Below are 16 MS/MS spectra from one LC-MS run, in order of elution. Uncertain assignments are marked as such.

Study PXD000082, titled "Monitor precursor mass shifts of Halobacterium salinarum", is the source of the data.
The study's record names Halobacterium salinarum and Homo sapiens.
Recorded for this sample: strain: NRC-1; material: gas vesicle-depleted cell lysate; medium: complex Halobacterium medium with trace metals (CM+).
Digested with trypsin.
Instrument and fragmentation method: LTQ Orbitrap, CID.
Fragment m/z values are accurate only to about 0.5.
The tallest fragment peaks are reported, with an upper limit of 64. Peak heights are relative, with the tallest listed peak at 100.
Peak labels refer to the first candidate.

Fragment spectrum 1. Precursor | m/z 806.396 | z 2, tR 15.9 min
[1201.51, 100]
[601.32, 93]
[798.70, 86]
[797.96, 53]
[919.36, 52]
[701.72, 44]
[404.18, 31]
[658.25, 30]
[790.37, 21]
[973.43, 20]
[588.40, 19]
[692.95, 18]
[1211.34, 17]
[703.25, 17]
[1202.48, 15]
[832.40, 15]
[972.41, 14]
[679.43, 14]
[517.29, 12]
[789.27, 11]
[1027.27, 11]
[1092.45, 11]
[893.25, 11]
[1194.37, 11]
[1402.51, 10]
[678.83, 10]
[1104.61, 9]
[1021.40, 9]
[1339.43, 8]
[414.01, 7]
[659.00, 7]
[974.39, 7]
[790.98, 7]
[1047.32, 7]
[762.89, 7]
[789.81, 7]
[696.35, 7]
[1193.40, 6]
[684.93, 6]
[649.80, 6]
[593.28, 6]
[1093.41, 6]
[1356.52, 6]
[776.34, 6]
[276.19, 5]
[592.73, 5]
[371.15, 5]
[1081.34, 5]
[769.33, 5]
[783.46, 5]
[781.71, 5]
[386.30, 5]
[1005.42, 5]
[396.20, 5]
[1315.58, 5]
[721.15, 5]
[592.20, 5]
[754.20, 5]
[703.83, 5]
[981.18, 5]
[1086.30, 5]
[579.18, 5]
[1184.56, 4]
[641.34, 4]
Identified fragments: -
Candidates, best first: none found

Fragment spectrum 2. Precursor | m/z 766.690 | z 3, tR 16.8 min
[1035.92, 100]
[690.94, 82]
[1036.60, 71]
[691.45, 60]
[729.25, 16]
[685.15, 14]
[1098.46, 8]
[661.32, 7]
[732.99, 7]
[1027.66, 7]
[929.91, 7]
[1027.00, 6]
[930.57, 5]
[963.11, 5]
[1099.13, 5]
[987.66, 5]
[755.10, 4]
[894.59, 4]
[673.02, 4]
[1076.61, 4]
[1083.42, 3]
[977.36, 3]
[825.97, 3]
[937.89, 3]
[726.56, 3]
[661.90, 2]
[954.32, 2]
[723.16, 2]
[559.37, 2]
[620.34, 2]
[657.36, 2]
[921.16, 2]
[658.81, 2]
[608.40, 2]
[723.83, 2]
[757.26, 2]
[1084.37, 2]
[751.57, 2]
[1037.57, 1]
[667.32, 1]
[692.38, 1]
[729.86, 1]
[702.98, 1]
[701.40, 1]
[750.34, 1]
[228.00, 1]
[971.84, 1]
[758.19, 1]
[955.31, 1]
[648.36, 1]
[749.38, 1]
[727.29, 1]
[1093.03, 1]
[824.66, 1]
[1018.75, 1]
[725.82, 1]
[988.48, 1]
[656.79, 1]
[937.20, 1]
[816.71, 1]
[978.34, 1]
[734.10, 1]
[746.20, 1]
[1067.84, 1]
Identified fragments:
y11²⁺	661.32
b12²⁺	673.02
y18-H2O³⁺	685.15
y18³⁺	690.94
y19³⁺	729.25
y14²⁺	825.97
y15²⁺	894.59
y16²⁺	929.91
y8	954.32
y8+i	955.31
b9	977.36
b9+i	978.34
y17²⁺	987.66
y18-H2O²⁺	1027.00
y18²⁺	1035.92
b19²⁺	1076.61
y9	1083.42
y9+i	1084.37
Candidates, best first:
1. INPDAHTVETHEGTEIEYDK - 0.99
Modifications: none; Protein: Flavin-dependent pyridine nucleotideoxidoreductase (noxA, Q9HP48)

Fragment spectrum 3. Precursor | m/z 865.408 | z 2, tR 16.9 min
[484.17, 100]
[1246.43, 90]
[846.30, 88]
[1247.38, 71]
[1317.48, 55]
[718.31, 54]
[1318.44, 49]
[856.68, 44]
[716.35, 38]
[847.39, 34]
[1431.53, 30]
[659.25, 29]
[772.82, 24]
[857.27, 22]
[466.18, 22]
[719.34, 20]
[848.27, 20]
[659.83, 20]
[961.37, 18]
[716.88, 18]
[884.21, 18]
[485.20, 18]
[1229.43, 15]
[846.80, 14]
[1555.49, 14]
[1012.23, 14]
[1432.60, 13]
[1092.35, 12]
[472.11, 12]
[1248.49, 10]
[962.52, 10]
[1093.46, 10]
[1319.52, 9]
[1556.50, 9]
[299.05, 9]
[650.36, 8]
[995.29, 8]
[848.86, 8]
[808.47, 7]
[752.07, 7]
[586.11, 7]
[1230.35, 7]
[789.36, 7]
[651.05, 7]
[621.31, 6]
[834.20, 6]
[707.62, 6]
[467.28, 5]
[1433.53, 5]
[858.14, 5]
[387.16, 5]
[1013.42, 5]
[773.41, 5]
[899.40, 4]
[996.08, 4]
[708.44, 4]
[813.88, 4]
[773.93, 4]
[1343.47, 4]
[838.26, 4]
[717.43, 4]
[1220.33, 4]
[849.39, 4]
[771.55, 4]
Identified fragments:
b3	299.05
y3	387.16
y4-H2O	466.18
y4-H2O+i	467.28
y9-H2O²⁺	472.11
y4	484.17
y4+i	485.20
y12-H2O²⁺	650.36
y12²⁺	659.25
y13²⁺	716.35
y6	718.31
y6+i	719.34
y14²⁺	772.82
y7	789.36
y15²⁺	808.47
y8	846.30
prec-H2O²⁺	856.68
prec-NH3²⁺	857.27
b8	884.21
y9	961.37
y9+i	962.52
b10-NH3	995.29
b10	1012.23
b10+i	1013.42
y10	1092.35
y10+i	1093.46
y11	1220.33
b12-NH3	1229.43
b12-NH3+i	1230.35
b12	1246.43
b12+i	1247.38
y12	1317.48
y12+i	1318.44
b13	1343.47
y13	1431.53
y13+i	1432.60
b15	1555.49
b15+i	1556.50
Candidates, best first:
1. NAINPQMDGAPHPPDR - 0.99
Modifications: none; Protein: Ribosome maturation protein Sdo1 (sdo1, Q9HQ87)

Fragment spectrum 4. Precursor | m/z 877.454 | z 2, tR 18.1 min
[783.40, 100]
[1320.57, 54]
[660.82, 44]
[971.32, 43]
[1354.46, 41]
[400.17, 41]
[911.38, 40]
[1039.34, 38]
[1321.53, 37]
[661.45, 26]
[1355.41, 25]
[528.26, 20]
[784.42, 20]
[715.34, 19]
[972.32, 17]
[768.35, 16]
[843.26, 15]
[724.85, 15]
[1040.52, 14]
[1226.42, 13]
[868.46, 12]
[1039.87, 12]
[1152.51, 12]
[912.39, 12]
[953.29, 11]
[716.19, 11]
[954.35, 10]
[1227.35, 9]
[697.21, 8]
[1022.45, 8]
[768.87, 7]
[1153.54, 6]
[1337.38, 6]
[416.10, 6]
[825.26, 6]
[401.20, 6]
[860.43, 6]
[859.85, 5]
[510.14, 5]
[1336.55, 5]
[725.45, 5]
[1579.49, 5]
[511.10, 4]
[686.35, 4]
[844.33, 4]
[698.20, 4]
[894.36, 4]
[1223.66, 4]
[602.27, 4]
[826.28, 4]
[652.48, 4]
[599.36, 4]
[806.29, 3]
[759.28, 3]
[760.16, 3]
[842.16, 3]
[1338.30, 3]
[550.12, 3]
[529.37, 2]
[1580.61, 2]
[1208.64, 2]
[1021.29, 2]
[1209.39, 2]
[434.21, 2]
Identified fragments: -
Candidates, best first: no reliable match

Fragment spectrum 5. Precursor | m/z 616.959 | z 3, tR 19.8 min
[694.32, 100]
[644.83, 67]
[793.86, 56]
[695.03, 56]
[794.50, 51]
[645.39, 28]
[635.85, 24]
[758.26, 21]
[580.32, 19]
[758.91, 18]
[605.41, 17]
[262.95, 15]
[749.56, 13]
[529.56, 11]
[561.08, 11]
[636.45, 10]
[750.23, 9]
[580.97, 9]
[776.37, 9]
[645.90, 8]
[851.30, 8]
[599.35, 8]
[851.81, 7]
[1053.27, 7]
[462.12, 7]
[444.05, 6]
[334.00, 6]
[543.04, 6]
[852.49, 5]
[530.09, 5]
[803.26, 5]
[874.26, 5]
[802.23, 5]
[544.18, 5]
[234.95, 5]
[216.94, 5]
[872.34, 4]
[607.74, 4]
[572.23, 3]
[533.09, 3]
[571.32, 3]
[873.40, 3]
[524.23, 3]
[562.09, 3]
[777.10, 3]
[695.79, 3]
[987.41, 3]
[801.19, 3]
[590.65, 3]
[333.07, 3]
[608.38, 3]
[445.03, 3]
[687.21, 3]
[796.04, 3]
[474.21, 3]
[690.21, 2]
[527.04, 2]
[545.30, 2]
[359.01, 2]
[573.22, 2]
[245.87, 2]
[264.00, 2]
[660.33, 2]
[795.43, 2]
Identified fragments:
a2	234.95
b2	262.95
b3	334.00
b4-H2O	444.05
b4	462.12
y8²⁺	474.21
y14³⁺	529.56
b5	561.08
b5+i	562.09
y10²⁺	580.32
y11-H2O²⁺	635.85
y11²⁺	644.83
y5	660.33
b6	690.21
y12²⁺	694.32
y13-H2O²⁺ or y13-NH3²⁺	749.56
y13²⁺	758.26
y14²⁺	793.86
y15²⁺	851.30
Candidates, best first:
1. FDAQVEPDESADELRK - 0.99
Modifications: none; Protein: Uncharacterized protein (VNG_0207H, Q9HSI9)

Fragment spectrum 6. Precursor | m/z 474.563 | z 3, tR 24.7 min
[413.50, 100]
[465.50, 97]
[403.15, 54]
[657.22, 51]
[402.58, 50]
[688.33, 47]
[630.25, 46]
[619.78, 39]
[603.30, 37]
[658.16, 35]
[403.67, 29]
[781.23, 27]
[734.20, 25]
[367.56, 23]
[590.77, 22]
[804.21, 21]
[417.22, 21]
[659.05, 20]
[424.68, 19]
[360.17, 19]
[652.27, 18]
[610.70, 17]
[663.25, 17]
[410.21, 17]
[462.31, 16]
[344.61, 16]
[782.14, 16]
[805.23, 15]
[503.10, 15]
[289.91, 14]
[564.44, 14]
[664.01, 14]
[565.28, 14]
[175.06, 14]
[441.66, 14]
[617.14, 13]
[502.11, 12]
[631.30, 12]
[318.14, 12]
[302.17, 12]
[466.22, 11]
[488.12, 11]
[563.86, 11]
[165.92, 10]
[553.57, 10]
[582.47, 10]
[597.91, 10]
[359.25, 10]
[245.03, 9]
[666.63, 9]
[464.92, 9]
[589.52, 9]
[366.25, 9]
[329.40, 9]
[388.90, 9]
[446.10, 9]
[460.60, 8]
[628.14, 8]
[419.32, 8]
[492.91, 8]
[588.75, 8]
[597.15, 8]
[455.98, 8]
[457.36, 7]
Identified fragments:
y1	175.06
b6²⁺	344.61
y7²⁺	403.15
b7²⁺	410.21
y3	417.22
y4	488.12
y5	603.30
b5	617.14
b6	688.33
y6	734.20
Candidates, best first:
1. KEMDLAMDAEIR - 0.95
Modifications: none; Protein: Isoleucine--tRNA ligase (ileS, Q9HN97)

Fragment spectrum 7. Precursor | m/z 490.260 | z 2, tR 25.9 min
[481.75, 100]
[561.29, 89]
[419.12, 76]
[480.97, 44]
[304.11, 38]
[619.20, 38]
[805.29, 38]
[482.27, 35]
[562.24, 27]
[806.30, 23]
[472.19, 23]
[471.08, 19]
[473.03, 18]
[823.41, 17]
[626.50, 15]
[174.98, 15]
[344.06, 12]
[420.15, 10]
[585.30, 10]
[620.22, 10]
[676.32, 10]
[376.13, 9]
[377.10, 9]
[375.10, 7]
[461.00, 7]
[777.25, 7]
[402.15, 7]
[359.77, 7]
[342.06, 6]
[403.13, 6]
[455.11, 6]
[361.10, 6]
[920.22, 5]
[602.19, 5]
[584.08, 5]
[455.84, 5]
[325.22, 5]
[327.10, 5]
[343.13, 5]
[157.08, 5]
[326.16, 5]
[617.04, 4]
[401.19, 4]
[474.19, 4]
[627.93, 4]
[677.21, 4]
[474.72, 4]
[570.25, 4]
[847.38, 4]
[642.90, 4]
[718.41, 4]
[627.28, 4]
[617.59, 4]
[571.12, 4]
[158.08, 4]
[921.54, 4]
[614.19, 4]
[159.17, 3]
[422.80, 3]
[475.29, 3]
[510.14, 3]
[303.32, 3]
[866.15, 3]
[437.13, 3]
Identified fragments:
y1-H2O	157.08
y1	174.98
b2	304.11
y2-NH3	344.06
y2	361.10
b3-H2O	401.19
b3-NH3	402.15
b3	419.12
b3+i	420.15
y3	474.19
prec-H2O²⁺	480.97
y4	561.29
y4+i	562.24
b5-NH3	602.19
b5	619.20
b5+i	620.22
y5	676.32
y5+i	677.21
b6	805.29
y6	823.41
Candidates, best first:
1. RFDSLWR - 0.95
Modifications: none; Protein: Threonine synthase (thrC2, Q9HRU4)

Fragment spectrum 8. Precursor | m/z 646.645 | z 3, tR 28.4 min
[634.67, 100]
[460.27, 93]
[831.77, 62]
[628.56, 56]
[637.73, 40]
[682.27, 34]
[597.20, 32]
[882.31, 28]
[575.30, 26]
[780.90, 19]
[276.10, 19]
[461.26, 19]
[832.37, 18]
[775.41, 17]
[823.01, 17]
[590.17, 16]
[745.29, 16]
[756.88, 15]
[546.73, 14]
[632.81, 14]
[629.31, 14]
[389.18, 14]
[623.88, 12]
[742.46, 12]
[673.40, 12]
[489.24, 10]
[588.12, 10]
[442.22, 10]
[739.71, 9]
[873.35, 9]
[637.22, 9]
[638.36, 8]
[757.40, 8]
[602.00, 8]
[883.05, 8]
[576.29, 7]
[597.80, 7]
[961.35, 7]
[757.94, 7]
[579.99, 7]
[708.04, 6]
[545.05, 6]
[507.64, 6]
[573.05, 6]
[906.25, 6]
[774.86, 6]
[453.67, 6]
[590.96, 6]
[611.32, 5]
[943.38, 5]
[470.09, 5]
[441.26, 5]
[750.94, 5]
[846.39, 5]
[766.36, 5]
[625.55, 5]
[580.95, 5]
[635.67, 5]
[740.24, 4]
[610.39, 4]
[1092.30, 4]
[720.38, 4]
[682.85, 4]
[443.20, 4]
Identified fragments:
y2	276.10
y3	389.18
y4-H2O	442.22
b9²⁺	453.67
y4	460.27
y4+i	461.26
b10²⁺	489.24
b11²⁺	546.73
y5	575.30
y5+i	576.29
b12²⁺	597.20
y6-NH3	629.31
b13-H2O²⁺	637.73
b14-H2O²⁺	673.40
b14²⁺	682.27
b7	720.38
b15²⁺	739.71
y15-H2O²⁺	742.46
y7	745.29
b16²⁺	775.41
b17-H2O²⁺	823.01
b17²⁺	831.77
y8	846.39
b18-H2O²⁺	873.35
b18²⁺	882.31
b9	906.25
y9	961.35
b11	1092.30
Candidates, best first:
1. EGHIPADADADTVADALTR - 0.99
Modifications: none; Protein: Lysine--tRNA ligase (lysS, Q9HNN7)

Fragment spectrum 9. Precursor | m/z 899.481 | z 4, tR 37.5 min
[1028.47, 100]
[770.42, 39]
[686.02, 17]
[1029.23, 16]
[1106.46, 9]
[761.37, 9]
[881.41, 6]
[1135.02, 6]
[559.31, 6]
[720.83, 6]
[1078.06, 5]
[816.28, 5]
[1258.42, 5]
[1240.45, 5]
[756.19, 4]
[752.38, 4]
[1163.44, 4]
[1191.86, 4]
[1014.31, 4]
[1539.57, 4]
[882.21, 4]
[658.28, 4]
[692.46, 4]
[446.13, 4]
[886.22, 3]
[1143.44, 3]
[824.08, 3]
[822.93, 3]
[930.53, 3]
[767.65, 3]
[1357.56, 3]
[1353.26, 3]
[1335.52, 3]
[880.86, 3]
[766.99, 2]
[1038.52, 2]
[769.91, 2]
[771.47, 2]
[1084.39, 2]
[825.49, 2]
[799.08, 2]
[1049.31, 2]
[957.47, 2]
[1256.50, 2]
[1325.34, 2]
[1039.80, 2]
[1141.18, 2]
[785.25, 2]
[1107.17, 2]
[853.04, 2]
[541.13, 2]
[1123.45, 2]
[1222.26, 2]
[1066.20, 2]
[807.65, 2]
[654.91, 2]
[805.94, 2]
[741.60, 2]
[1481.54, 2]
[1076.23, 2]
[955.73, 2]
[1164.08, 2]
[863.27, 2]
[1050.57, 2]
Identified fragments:
y20³⁺	686.02
b15²⁺	692.46
b17-H2O²⁺	761.37
b17²⁺	770.42
y18²⁺	930.53
y20²⁺	1028.47
b10	1038.52
y21²⁺	1078.06
y22²⁺	1106.46
Candidates, best first:
1. TLVETGKPVISSGGGGVPVVEDGDSLTGVAAVIDKDR - 0.90
Modifications: none; Protein: Carbamate kinase (arcC, Q48295)

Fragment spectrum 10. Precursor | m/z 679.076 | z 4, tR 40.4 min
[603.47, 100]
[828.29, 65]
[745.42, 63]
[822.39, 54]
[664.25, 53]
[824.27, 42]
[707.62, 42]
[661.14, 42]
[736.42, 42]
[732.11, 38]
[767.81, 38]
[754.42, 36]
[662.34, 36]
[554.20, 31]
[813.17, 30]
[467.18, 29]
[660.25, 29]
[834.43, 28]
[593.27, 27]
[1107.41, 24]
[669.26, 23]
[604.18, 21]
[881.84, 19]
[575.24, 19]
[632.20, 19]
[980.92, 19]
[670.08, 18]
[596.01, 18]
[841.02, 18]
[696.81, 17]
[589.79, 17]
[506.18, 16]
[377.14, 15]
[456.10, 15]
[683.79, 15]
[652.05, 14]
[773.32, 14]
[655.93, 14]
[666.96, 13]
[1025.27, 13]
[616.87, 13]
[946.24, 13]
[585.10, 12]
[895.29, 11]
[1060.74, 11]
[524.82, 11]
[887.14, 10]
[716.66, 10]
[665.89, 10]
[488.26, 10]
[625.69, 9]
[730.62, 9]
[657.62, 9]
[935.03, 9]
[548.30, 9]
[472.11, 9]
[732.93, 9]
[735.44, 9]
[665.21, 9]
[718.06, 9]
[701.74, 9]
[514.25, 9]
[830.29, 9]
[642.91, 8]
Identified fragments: -
Candidates, best first: unidentified

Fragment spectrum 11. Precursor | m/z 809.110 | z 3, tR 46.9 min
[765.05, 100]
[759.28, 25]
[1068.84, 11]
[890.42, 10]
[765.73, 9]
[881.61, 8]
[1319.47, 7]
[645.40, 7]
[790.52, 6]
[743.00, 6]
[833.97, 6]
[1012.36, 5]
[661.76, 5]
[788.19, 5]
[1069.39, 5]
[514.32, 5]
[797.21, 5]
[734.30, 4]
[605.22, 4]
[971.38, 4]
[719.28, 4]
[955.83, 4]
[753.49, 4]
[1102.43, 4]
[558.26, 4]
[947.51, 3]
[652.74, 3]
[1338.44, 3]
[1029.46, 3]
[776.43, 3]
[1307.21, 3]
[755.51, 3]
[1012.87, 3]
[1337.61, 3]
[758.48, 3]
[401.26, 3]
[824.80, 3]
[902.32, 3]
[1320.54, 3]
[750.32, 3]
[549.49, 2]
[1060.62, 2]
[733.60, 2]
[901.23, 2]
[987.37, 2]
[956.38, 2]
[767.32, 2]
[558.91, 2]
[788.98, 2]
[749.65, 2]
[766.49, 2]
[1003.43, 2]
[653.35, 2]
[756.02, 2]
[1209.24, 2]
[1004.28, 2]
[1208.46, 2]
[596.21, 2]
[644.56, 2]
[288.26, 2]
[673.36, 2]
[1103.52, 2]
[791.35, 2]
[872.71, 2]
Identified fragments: -
Candidates, best first: no confident match

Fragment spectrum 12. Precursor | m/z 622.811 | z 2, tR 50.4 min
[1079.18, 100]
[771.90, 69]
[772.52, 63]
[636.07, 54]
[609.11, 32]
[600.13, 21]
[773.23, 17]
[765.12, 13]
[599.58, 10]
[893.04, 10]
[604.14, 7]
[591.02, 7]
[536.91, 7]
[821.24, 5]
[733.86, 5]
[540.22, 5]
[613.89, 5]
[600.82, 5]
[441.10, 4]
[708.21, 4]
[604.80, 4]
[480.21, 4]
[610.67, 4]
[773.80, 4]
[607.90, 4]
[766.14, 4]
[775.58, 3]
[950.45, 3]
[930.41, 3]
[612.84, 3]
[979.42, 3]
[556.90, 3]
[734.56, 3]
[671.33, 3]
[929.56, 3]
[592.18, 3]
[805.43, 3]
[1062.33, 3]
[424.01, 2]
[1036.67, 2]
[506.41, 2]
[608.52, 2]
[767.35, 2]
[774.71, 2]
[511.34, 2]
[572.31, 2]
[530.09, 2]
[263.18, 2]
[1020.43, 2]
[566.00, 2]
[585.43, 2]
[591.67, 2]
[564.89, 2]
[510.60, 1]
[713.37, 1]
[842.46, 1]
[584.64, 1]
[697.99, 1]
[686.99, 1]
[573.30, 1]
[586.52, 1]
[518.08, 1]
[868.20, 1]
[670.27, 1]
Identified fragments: -
Candidates, best first: not identified

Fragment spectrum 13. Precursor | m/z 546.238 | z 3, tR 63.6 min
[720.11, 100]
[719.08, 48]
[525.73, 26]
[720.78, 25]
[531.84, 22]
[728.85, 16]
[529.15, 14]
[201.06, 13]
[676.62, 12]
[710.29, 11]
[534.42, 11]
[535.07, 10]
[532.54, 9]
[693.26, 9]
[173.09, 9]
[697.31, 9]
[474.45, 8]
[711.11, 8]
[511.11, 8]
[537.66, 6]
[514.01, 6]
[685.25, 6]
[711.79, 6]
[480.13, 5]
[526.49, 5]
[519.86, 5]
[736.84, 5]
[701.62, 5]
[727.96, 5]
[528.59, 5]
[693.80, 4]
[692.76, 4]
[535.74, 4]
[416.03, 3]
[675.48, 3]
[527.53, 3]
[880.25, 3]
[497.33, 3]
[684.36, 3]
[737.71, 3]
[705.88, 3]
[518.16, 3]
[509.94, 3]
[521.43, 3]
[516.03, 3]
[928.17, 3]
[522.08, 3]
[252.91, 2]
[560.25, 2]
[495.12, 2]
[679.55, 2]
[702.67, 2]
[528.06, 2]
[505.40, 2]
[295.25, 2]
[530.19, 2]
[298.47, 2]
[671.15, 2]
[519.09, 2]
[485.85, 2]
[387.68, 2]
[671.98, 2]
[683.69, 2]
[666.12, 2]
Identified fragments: -
Candidates, best first: no confident match

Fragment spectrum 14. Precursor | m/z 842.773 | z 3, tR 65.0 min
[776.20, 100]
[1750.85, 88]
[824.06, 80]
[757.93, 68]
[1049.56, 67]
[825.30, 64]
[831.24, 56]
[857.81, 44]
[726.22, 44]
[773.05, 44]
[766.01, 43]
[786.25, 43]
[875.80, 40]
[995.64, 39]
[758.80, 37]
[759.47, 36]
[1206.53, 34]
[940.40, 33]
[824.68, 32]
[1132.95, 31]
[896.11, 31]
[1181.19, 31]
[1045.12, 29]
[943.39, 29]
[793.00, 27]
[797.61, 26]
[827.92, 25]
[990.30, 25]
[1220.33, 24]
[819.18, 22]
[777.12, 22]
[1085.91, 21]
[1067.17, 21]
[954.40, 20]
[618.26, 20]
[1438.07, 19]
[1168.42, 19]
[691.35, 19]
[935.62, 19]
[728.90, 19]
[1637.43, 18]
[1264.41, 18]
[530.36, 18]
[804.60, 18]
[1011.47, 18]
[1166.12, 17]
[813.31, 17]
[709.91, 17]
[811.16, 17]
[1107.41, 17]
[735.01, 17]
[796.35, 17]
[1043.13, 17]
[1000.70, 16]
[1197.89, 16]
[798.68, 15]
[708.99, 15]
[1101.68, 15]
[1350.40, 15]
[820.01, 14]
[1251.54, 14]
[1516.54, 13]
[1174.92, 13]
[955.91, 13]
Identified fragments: -
Candidates, best first: unknown

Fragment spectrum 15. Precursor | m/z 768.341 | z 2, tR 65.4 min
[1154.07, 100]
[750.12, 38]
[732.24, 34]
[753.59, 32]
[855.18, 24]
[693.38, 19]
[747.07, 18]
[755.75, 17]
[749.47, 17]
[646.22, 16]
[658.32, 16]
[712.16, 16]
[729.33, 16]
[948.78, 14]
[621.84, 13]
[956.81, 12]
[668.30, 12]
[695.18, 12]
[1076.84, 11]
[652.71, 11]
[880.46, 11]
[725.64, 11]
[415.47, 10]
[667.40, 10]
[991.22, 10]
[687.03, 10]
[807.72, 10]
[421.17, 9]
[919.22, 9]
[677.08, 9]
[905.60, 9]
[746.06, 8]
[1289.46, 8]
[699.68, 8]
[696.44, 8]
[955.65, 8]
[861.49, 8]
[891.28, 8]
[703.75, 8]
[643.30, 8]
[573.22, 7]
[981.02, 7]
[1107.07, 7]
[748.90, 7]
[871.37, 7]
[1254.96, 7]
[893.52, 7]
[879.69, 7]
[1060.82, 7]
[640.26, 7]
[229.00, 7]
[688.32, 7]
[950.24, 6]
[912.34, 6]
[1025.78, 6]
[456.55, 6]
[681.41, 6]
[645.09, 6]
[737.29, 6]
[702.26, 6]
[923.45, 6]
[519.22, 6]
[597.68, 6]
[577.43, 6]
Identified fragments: -
Candidates, best first: none found

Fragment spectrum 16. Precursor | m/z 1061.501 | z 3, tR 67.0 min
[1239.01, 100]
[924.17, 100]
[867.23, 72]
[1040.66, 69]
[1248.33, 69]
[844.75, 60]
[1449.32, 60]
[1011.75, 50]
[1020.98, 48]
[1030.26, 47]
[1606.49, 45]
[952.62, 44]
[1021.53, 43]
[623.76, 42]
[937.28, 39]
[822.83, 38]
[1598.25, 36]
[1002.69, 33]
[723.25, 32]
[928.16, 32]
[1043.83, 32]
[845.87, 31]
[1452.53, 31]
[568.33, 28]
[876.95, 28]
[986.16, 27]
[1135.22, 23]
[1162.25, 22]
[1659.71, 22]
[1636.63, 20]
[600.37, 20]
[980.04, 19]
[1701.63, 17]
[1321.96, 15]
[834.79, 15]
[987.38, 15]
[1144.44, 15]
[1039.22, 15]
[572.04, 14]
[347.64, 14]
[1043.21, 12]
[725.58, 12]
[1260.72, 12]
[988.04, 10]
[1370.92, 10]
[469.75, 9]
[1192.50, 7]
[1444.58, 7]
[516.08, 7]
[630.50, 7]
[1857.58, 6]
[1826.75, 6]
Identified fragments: -
Candidates, best first: unassigned